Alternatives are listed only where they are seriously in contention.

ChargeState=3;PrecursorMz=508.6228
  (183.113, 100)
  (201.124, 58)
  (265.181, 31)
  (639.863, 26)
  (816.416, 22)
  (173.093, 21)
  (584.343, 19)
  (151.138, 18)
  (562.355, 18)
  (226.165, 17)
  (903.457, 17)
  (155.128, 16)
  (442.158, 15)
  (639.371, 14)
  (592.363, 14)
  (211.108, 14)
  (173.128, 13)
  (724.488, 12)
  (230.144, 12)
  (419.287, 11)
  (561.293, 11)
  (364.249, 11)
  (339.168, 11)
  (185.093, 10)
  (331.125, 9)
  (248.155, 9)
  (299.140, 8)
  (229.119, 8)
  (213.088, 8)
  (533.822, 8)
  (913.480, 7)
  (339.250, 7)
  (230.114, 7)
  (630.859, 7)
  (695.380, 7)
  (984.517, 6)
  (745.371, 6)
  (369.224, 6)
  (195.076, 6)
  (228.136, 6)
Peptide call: EVQTNDLK(+4.03)EVVNK(+4.03), almost certain, 99%
Mods: a SILAC label on K8 and a SILAC label on K13; Formula: C64H102[2H]8N18O24; Theoretical neutral mass: 1522.8443 Da; Explained intensity: 46%; Backbone bonds with an ion: 9 of 12; Protein: Small ribosomal subunit protein eS1 (RPS3A, P61247); Position in protein: 175-187; Taxon: Homo sapiens; Measured neutral mass: 1522.847 Da
Labelled peaks: a2 201.12, y2 265.18, y11-17^2+ 639.86, y10^2+ 584.34, y1 151.14, y11-18^2+ 639.37, y5 592.36, b2-18 211.11, y6 724.49, y7^2+ 419.29, y3 364.25, b3-18 339.17, internal TND 331.13, y2-17 248.16, b2 229.12, y9^2+ 533.82, internal QT 230.11, internal VQ 228.14

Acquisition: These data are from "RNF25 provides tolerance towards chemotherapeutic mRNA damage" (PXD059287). The sample analysed here came from Homo sapiens. Sample conditions: strain: HAP1; material: cells; dose: 5 µM; time: 4 hours; extract: diGly (ubiquitin remnant) peptide enrichment. enzyme=trypsin. MS instrument: Q Exactive Plus | fragmentation: HCD.